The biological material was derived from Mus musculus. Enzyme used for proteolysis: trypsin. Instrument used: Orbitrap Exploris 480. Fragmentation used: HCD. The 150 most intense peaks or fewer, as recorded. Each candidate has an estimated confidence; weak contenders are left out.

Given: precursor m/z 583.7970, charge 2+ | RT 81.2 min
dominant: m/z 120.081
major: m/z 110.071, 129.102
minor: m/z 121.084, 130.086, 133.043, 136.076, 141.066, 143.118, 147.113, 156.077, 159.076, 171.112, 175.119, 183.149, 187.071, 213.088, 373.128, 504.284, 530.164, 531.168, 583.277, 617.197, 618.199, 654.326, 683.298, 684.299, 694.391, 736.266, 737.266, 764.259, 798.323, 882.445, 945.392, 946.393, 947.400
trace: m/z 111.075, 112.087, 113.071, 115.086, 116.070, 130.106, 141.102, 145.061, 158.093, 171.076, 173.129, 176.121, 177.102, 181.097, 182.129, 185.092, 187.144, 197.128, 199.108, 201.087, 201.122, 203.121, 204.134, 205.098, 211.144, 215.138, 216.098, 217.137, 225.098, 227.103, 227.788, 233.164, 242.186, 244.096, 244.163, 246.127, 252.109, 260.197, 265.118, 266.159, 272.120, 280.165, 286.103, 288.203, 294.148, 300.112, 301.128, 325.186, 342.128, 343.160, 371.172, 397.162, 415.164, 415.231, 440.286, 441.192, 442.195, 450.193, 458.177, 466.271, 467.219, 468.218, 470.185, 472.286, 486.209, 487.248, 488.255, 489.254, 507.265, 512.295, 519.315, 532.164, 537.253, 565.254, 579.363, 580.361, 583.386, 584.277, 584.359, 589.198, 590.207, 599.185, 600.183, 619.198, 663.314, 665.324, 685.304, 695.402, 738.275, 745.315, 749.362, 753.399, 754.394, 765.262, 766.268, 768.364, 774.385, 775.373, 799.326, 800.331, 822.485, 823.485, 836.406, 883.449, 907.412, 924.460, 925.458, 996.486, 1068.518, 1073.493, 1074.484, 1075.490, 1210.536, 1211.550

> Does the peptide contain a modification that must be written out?
Yes. What should be reported: carbamidomethylation on C8.

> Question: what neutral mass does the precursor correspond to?
It is 1165.579 Da, since (m/z − 1.00728) × 2 gives that value.

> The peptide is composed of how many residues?
Its length is 10 residues.

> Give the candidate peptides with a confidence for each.
AVNEVFSC[+57.0215]IK
Estimated probability: 99%

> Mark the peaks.
120.081 -> imm. F, 121.084 -> imm. F isotope, 129.102 -> y1-H2O, 130.086 -> y1-NH3, 130.106 -> y1-H2O isotope, 133.043 -> imm. C(cam), 143.118 -> a2, 147.113 -> y1, 171.112 -> b2, 242.186 -> y2-H2O, 260.197 -> y2, 343.160 -> int. VNE, 489.254 -> y4-H2O, 507.265 -> y4, 654.326 -> y5, 753.399 -> y6, 882.445 -> y7, 883.449 -> y7 isotope, 907.412 -> b8, 996.486 -> y8

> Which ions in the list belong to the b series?
b2 and b8.